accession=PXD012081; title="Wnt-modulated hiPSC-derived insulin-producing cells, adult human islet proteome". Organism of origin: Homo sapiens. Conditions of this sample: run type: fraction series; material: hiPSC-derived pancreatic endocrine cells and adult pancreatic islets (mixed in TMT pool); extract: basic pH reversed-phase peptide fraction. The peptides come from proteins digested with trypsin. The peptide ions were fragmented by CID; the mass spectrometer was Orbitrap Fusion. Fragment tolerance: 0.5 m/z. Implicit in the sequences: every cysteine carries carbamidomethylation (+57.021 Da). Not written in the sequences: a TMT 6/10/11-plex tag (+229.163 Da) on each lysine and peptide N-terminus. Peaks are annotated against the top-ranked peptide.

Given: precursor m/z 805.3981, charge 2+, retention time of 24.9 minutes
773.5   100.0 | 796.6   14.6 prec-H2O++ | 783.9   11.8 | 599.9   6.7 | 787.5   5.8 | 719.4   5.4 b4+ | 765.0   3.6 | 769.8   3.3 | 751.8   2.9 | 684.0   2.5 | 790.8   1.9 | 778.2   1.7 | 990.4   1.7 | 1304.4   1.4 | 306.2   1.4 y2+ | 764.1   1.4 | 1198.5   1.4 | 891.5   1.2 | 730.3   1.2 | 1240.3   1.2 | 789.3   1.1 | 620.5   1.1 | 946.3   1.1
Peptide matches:
- NM(+15.99)EVQVTQEMR: good
Mods: oxidation on M2
Calculated mass: 1608.7803 Da
Mass error: +0.9 ppm
Taxon: Homo sapiens
Stretches of unproven order: N1-V4, Q5-E9, M10-R11